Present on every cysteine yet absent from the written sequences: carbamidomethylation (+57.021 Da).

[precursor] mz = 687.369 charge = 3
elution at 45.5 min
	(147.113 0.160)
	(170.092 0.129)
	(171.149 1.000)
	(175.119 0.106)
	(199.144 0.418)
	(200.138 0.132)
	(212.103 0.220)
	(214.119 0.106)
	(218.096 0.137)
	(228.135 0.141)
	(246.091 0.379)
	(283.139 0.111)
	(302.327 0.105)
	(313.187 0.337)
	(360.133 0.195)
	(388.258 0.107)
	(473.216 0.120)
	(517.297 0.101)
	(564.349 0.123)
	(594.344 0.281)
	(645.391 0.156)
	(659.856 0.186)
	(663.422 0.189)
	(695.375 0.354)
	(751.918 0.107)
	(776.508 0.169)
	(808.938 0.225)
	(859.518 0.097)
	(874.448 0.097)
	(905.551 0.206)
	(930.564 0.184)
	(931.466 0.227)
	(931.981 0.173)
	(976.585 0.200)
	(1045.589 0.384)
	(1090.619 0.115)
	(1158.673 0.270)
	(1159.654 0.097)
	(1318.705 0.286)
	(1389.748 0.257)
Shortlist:
* VVNMNLACIDATIKEGAIK | 0.99
Mods: only the fixed ones
Explained intensity: 70%
Cleavages seen: 14 of 18
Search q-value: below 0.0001
Organism: Giardia duodenalis
Order not shown by the fragments: T12-I13, G16-I18
Assignments: 147.113 y1, 388.258 y4, 517.297 y5, 645.391 y6, 859.518 y8, 930.564 y9, 1045.589 y10, 1158.673 y11, 1318.705 y12, 659.856 y12 2+, 1389.748 y13, 695.375 y13 2+, 751.918 y14 2+, 808.938 y15 2+, 199.144 b2, 313.187 b3, 171.149 a2, 200.138 internal NL-CO, 214.119 internal VN, 218.096 internal NM-CO, 228.135 internal NL, 246.091 internal NM, 360.133 internal NMN, 473.216 internal NMNL

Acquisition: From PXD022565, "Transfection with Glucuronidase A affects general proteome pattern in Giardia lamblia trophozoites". Sample organism: Giardia duodenalis assemblage B. Recorded for this sample: strain: WBC6; material: trophozoites; genotype: wild type (untransfected); medium: modified TYI-S-33. Digestion enzyme: trypsin. Note that the data were acquired on Q Exactive HF with HCD fragmentation.